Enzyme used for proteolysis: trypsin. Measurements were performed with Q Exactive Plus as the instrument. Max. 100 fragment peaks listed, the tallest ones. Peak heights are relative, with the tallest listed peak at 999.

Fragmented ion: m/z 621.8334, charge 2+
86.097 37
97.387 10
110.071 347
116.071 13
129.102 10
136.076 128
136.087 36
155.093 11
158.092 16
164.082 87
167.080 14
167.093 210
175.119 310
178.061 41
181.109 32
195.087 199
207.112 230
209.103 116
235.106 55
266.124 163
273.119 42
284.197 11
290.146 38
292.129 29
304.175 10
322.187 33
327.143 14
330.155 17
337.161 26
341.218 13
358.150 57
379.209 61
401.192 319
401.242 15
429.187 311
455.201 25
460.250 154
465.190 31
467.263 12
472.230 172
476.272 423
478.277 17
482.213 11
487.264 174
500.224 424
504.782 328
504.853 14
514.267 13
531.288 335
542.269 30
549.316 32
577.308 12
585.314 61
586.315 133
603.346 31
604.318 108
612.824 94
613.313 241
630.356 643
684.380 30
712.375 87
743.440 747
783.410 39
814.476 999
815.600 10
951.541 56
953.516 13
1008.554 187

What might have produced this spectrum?
* AYGHALVAGIDR	confident, 99%

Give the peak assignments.
814.476,y8
743.440,y7
630.356,y6
500.224,b5
476.272,y9++
110.071,H immonium
531.288,y5
504.782,y10++
401.192,a4
429.187,b4
175.119,y1
613.313,b6
207.112,a2
167.093,internal GH-CO
195.087,internal GH
1008.554,y10
472.230,a5
266.124,internal GHA
460.250,y4
586.315,y11++
136.076,Y immonium
209.103,internal HA
612.824,prec-H2O++
712.375,b7
585.314,a6
379.209,internal GHAL
358.150,internal YGH
951.541,y9
235.106,b2
273.119,y2-NH3
783.410,b8
290.146,y2
86.097,L/I immonium
322.187,internal HAL
181.109,internal HA-CO
684.380,a7
292.129,b3
158.092,y1-NH3
341.218,internal LVAG
953.516,b10
577.308,y11-H2O++
467.263,y9-H2O++
284.197,internal ALV
482.213,b5-H2O